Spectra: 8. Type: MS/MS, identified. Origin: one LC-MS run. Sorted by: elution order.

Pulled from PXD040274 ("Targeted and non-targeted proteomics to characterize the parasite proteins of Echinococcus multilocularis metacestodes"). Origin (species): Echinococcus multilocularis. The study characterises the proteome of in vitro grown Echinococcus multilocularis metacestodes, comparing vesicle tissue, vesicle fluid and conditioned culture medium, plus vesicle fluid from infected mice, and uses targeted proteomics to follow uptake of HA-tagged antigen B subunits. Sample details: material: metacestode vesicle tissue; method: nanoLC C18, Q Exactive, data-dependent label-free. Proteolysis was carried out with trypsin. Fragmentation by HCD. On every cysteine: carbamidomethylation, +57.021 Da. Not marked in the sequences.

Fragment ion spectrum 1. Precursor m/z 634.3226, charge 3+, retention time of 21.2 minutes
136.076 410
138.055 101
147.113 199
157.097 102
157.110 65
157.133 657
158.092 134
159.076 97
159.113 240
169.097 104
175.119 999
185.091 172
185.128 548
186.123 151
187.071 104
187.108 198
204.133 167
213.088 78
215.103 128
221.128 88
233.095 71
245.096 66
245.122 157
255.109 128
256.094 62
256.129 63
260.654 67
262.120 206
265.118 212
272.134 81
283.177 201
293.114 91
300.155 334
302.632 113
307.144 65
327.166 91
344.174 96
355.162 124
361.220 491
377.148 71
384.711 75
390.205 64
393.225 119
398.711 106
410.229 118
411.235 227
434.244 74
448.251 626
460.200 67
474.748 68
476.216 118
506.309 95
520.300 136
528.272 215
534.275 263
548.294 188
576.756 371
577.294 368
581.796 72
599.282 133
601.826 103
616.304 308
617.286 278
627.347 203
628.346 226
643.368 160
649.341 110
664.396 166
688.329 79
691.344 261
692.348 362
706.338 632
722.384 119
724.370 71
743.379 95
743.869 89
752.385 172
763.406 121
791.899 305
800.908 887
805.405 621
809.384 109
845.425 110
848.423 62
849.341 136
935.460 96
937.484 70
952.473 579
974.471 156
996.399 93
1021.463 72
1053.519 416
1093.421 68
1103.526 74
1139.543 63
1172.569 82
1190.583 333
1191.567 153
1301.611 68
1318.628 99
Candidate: LADPGKQHTFVETDSVR picked at isotope +1
Conf.: 0.99
Modified residues: none
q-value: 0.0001
Peak labels: 175.12 -> y1, 361.22 -> y3, 577.29 -> y5, 706.34 -> y6, 805.41 -> y7, 952.47 -> y8, 1053.52 -> y9, 1190.58 -> y10, 1318.63 -> y11, 752.39 -> y13(2+), 800.91 -> y14(2+), 534.28 -> y14(3+), 185.13 -> b2, 300.16 -> b3, 474.75 -> b9(2+), 157.11 -> y1-H2O, 158.09 -> y1-NH3, 688.33 -> y6-H2O, 1172.57 -> y10-H2O, 1301.61 -> y11-NH3, 743.38 -> y13-H2O(2+), 743.87 -> y13-NH3(2+), 791.90 -> y14-H2O(2+), 157.13 -> a2, 159.08 -> AD-CO internal, 159.11 -> SV-CO internal, 169.10 -> SV-H2O internal, 185.09 -> DP-CO internal, 186.12 -> GK internal, 187.07 -> AD internal, 187.11 -> SV internal, 213.09 -> DP internal, 283.18 -> PGK internal, 411.24 -> PGKQ internal, 548.29 -> PGKQH internal, 649.34 -> PGKQHT internal

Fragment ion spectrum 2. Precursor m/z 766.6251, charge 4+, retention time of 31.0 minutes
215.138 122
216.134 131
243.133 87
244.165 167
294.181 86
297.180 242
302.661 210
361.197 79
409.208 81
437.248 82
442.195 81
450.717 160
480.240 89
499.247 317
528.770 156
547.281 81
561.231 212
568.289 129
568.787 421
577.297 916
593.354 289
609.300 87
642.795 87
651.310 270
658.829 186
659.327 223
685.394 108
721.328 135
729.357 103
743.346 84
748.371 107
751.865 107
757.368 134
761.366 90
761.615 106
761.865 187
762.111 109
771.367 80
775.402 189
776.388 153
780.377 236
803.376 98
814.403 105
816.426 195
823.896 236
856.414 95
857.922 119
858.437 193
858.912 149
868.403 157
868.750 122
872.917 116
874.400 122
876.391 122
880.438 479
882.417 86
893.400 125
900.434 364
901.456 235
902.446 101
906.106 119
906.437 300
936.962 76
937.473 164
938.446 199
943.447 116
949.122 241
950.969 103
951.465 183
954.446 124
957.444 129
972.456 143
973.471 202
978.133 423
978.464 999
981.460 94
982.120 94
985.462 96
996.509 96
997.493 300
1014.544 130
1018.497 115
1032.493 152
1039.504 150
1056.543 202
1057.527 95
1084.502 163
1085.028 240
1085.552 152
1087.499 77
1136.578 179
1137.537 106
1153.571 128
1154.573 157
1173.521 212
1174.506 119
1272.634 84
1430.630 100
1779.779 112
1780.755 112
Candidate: KSENYDRPPVDLSGWYPPGHGDVYRR picked at isotope +3
Conf.: 0.99
Modified residues: none
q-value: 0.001
Peak labels: 593.35 -> y4, 297.18 -> y4(2+), 902.45 -> y7, 480.24 -> y8(2+), 1056.54 -> y9, 528.77 -> y9(2+), 1153.57 -> y10, 577.30 -> y10(2+), 658.83 -> y11(2+), 751.87 -> y12(2+), 780.38 -> y13(2+), 823.90 -> y14(2+), 880.44 -> y15(2+), 775.40 -> y20(3+), 906.11 -> y23(3+), 949.12 -> y24(3+), 978.13 -> y25(3+), 216.13 -> b2, 893.40 -> b7, 1087.50 -> b9, 651.31 -> b11(2+), 872.92 -> b15(2+), 954.45 -> b16(2+), 856.41 -> b23(3+), 748.37 -> y6-NH3, 1039.50 -> y9-NH3, 1136.58 -> y10-NH3, 568.29 -> y10-H2O(2+), 568.79 -> y10-NH3(2+), 743.35 -> y12-NH3(2+), 978.46 -> y17-H2O(2+), 442.20 -> b4-NH3, 876.39 -> b7-NH3, 972.46 -> b8-H2O, 642.80 -> b11-NH3(2+), 771.37 -> b14-NH3(2+), 761.37 -> precursor-H2O(4+), 761.62 -> precursor-NH3(4+), 294.18 -> PPV internal, 409.21 -> PPVD internal, 659.33 -> y11(2+) isotope, 761.87 -> precursor-NH3(4+) isotope, 762.11 -> precursor-NH3(4+) 2nd isotope, 906.44 -> y23(3+) isotope, 1154.57 -> y10 isotope

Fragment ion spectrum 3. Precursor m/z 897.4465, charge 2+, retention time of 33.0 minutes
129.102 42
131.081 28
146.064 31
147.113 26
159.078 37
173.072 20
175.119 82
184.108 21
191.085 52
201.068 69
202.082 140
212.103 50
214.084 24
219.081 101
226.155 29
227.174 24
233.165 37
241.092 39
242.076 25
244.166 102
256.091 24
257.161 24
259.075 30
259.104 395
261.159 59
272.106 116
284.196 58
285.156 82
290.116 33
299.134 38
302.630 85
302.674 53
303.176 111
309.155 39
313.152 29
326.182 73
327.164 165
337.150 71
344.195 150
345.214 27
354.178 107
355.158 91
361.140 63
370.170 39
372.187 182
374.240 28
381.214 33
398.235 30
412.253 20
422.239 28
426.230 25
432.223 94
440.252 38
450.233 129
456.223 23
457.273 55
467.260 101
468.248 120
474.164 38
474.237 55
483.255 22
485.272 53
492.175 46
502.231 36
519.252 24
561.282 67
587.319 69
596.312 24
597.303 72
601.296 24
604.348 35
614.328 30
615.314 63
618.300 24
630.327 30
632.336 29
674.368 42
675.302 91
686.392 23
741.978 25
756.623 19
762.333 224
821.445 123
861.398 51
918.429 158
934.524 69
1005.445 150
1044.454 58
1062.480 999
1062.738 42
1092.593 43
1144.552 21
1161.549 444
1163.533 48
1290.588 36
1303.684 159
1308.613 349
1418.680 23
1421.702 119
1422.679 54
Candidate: SNGLLFVGSGVSGGEEGAR picked at isotope +1
Conf.: 0.99
Modified residues: none
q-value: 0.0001
Peak labels: 175.12 -> y1, 303.18 -> y3, 432.22 -> y4, 675.30 -> y7, 762.33 -> y8, 861.40 -> y9, 918.43 -> y10, 1005.45 -> y11, 1062.48 -> y12, 1161.55 -> y13, 1308.61 -> y14, 1421.70 -> y15, 202.08 -> b2, 259.10 -> b3, 372.19 -> b4, 485.27 -> b5, 632.34 -> b6, 1044.45 -> y12-H2O, 1290.59 -> y14-H2O, 241.09 -> b3-H2O, 242.08 -> b3-NH3, 354.18 -> b4-H2O, 355.16 -> b4-NH3, 467.26 -> b5-H2O, 468.25 -> b5-NH3, 614.33 -> b6-H2O, 615.31 -> b6-NH3, 344.20 -> a4, 457.27 -> a5, 604.35 -> a6, 227.17 -> LL internal, 233.17 -> LF-CO internal, 261.16 -> LF internal, 284.20 -> GLL internal, 285.16 -> NGL internal, 374.24 -> LLF internal

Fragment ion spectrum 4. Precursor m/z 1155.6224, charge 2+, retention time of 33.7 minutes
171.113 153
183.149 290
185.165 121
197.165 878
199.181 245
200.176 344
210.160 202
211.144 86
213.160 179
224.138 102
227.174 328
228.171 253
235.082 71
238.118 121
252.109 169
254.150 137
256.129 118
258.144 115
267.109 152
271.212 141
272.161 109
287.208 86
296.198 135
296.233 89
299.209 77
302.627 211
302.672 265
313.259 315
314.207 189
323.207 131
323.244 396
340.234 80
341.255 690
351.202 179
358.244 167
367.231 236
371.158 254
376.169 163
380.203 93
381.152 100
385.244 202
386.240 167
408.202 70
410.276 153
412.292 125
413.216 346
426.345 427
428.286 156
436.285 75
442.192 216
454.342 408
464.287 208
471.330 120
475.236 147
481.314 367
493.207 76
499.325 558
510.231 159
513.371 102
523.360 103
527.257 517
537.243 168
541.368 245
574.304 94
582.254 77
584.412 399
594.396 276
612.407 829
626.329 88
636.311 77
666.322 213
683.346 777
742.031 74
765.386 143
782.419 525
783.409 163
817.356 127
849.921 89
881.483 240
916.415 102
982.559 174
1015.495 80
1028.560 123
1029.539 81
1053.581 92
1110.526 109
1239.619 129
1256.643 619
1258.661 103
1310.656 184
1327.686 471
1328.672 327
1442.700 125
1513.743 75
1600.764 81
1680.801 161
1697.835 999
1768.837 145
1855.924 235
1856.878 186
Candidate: KVIISAPSADAPMFVVGVNHEK picked at isotope +1
Conf.: 0.99
Modified residues: none
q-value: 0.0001
Peak labels: 413.22 -> y3, 527.26 -> y4, 626.33 -> y5, 683.35 -> y6, 782.42 -> y7, 881.48 -> y8, 1028.56 -> y9, 1256.64 -> y11, 1327.69 -> y12, 1442.70 -> y13, 1513.74 -> y14, 1600.76 -> y15, 1697.84 -> y16, 1768.84 -> y17, 1855.92 -> y18, 228.17 -> b2, 341.26 -> b3, 454.34 -> b4, 541.37 -> b5, 612.41 -> b6, 982.56 -> b10, 1053.58 -> b11, 258.14 -> y2-H2O, 510.23 -> y4-NH3, 666.32 -> y6-NH3, 765.39 -> y7-NH3, 1239.62 -> y11-NH3, 1310.66 -> y12-NH3, 1680.80 -> y16-NH3, 210.16 -> b2-H2O, 211.14 -> b2-NH3, 323.24 -> b3-H2O, 523.36 -> b5-H2O, 594.40 -> b6-H2O, 200.18 -> a2, 313.26 -> a3, 426.35 -> a4, 584.41 -> a6, 185.17 -> VI-CO internal, 199.18 -> II-CO internal, 213.16 -> VI internal, 227.17 -> II internal, 238.12 -> SAP-H2O internal, 252.11 -> NH internal, 254.15 -> ISA-H2O internal, 256.13 -> SAP internal, 267.11 -> HE internal, 272.16 -> ISA internal, 296.20 -> IIS-H2O internal, 314.21 -> IIS internal, 371.16 -> PSAD internal, 376.17 -> PMF internal, 381.15 -> NHE internal, 385.24 -> IISA internal, 408.20 -> GVNH internal, 442.19 -> PSADA internal, 475.24 -> PMFV internal, 574.30 -> PMFVV internal

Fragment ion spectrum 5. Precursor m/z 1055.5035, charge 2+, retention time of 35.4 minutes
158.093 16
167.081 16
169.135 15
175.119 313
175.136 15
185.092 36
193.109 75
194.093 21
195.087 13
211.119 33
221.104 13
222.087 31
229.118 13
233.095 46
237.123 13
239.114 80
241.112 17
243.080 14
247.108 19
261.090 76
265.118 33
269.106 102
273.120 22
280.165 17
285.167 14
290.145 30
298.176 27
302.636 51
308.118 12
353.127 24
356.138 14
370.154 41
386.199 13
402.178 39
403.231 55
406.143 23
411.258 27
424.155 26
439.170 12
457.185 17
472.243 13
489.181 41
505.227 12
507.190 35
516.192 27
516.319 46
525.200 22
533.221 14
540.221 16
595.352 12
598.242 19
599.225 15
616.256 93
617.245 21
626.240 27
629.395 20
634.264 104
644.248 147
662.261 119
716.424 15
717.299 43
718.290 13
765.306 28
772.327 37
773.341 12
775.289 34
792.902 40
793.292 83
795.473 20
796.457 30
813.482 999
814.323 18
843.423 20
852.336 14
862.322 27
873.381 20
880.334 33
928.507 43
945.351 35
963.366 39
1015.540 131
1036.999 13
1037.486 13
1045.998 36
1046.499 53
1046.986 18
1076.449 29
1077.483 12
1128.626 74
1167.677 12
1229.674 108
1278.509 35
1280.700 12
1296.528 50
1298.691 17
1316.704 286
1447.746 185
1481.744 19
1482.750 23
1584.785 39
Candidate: EMYTHMSTLSDPSLIIDR picked at isotope +1
Conf.: 0.99
Modified residues: none
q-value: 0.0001
Peak labels: 175.12 -> y1, 290.15 -> y2, 403.23 -> y3, 516.32 -> y4, 629.40 -> y5, 716.42 -> y6, 813.48 -> y7, 928.51 -> y8, 1015.54 -> y9, 1128.63 -> y10, 1229.67 -> y11, 1316.70 -> y12, 1447.75 -> y13, 1584.79 -> y14, 792.90 -> y14(2+), 843.42 -> y15(2+), 261.09 -> b2, 424.16 -> b3, 525.20 -> b4, 662.26 -> b5, 793.29 -> b6, 880.33 -> b7, 1296.53 -> b11, 158.09 -> y1-NH3, 273.12 -> y2-NH3, 386.20 -> y3-NH3, 795.47 -> y7-H2O, 796.46 -> y7-NH3, 1298.69 -> y12-H2O, 243.08 -> b2-H2O, 406.14 -> b3-H2O, 507.19 -> b4-H2O, 644.25 -> b5-H2O, 775.29 -> b6-H2O, 862.32 -> b7-H2O, 963.37 -> b8-H2O, 1076.45 -> b9-H2O, 1278.51 -> b11-H2O, 233.10 -> a2, 634.26 -> a5, 765.31 -> a6, 852.34 -> a7, 1046.00 -> precursor-H2O(2+), 1046.50 -> precursor-NH3(2+), 167.08 -> PS-H2O internal, 185.09 -> PS internal, 211.12 -> TH-CO internal, 221.10 -> TH-H2O internal, 229.12 -> ID internal, 237.12 -> YT-CO internal, 239.11 -> TH internal, 241.11 -> HM-CO internal, 247.11 -> YT-H2O internal, 265.12 -> YT internal, 269.11 -> HM internal, 280.17 -> PSL-H2O internal, 298.18 -> PSL internal, 356.14 -> HMS internal, 370.15 -> THM internal, 402.18 -> YTH internal, 411.26 -> PSLI internal, 457.19 -> THMS internal, 533.22 -> MYTH internal

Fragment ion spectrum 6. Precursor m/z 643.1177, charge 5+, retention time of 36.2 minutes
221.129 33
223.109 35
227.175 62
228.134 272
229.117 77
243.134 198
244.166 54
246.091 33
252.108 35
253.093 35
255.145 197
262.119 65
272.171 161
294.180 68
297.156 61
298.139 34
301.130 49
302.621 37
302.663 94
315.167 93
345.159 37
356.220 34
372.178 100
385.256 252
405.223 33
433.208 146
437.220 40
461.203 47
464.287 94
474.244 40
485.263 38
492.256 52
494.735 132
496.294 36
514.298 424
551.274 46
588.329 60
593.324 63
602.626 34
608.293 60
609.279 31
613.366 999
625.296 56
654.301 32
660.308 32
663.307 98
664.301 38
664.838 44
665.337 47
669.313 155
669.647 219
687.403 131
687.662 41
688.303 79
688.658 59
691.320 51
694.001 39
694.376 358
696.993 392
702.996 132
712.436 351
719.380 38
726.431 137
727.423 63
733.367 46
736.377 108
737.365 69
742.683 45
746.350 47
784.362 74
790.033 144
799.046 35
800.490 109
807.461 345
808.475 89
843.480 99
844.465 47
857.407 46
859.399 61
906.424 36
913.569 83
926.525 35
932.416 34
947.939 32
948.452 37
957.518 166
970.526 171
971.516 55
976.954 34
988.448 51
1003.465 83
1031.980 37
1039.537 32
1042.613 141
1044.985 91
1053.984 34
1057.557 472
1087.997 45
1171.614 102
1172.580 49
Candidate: HGPISPFHDINLHHDSSNTFNMVVEIPR picked at isotope +1
Conf.: 0.99
Modified residues: none
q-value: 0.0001
Peak labels: 272.17 -> y2, 385.26 -> y3, 514.30 -> y4, 613.37 -> y5, 712.44 -> y6, 843.48 -> y7, 957.52 -> y8, 405.22 -> b4, 492.26 -> b5, 736.38 -> b7, 437.22 -> b8(2+), 494.74 -> b9(2+), 551.27 -> b10(2+), 608.29 -> b11(2+), 664.84 -> b12(2+), 733.37 -> b13(2+), 1003.47 -> b18(2+), 669.31 -> b18(3+), 1053.98 -> b19(2+), 703.00 -> b19(3+), 790.03 -> b21(3+), 255.15 -> y2-NH3, 496.29 -> y4-H2O, 474.24 -> b5-H2O, 1044.99 -> b19-H2O(2+), 345.16 -> NMV internal, 665.34 -> b12(2+) isotope, 669.65 -> b18(3+) isotope

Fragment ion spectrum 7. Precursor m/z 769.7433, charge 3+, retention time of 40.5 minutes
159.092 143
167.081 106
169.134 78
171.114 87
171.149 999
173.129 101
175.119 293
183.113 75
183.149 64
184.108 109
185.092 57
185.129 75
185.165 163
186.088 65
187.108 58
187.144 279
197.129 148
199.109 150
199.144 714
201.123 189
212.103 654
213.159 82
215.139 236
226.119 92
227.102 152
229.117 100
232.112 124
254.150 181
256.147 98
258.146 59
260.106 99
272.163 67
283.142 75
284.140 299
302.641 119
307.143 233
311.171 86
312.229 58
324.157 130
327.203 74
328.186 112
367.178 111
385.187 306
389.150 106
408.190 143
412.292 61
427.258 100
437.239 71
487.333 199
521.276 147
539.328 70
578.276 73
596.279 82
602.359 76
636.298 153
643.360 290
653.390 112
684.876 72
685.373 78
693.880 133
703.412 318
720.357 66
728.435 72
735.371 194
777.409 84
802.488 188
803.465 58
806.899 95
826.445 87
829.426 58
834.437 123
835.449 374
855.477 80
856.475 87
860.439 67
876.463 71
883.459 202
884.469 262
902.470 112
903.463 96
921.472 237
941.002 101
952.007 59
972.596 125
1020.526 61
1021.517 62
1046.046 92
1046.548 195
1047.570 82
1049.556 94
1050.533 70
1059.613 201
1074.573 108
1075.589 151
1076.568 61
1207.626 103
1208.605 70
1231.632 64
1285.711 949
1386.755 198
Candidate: LTGMAFRVPTPNVSVVDLTCK picked at isotope +2
Conf.: 0.99
Modified residues: only the fixed ones
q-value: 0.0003
Peak labels: 307.14 -> y2, 408.19 -> y3, 521.28 -> y4, 636.30 -> y5, 735.37 -> y6, 834.44 -> y7, 921.47 -> y8, 1020.53 -> y9, 1231.63 -> y11, 952.01 -> y17(2+), 1046.05 -> y19(2+), 215.14 -> b2, 272.16 -> b3, 777.41 -> b7, 876.46 -> b8, 1074.57 -> b10, 835.45 -> b16(2+), 903.46 -> y8-H2O, 197.13 -> b2-H2O, 254.15 -> b3-H2O, 385.19 -> b4-H2O, 826.45 -> b16-H2O(2+), 884.47 -> b17-NH3(2+), 941.00 -> b18-NH3(2+), 187.14 -> a2, 260.11 -> GMA internal, 311.17 -> PNV internal, 328.19 -> VDL internal, 1046.55 -> y19(2+) isotope

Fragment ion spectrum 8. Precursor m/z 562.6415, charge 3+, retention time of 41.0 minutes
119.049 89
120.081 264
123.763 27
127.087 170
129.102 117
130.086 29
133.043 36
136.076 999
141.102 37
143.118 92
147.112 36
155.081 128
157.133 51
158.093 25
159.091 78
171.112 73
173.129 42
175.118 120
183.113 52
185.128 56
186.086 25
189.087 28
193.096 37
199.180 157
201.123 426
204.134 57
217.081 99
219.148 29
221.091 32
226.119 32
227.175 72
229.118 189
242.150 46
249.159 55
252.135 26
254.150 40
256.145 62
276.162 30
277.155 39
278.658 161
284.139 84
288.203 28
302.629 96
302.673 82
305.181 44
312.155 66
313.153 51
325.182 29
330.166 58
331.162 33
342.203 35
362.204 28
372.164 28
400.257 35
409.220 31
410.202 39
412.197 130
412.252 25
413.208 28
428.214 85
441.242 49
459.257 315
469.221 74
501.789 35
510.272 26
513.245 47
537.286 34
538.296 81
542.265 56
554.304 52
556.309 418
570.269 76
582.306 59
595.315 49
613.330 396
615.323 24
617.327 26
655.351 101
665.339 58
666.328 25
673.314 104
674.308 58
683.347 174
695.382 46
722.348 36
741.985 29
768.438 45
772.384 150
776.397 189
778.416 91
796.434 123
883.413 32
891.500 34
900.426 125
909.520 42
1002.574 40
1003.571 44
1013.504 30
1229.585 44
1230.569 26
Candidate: TPWQGILLYGPPGTGK picked at isotope +1
Conf.: 0.99
Modified residues: none
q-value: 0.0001
Peak labels: 147.11 -> y1, 204.13 -> y2, 305.18 -> y3, 362.20 -> y4, 459.26 -> y5, 556.31 -> y6, 278.66 -> y6(2+), 613.33 -> y7, 776.40 -> y8, 501.79 -> y10(2+), 513.25 -> b4, 570.27 -> b5, 683.35 -> b6, 796.43 -> b7, 909.52 -> b8, 129.10 -> y1-H2O, 130.09 -> y1-NH3, 441.24 -> y5-H2O, 538.30 -> y6-H2O, 595.32 -> y7-H2O, 665.34 -> b6-H2O, 666.33 -> b6-NH3, 891.50 -> b8-H2O, 171.11 -> a2, 768.44 -> a7, 127.09 -> GP-CO internal, 155.08 -> GP internal, 158.09 -> QG-CO internal, 186.09 -> QG internal, 193.10 -> YG-CO internal, 199.18 -> IL-CO internal, 221.09 -> YG internal, 227.18 -> IL internal, 249.16 -> LY-CO internal, 252.14 -> GPP internal, 256.15 -> PW-CO internal, 277.16 -> LY internal, 284.14 -> PW internal, 313.15 -> PGTG internal, 372.16 -> WQG internal, 410.20 -> PPGTG internal, 412.20 -> PWQ internal, 412.25 -> QGIL internal, 469.22 -> PWQG internal, 582.31 -> PWQGI internal, 695.38 -> PWQGIL internal, 136.08 -> immonium Y, 159.09 -> immonium W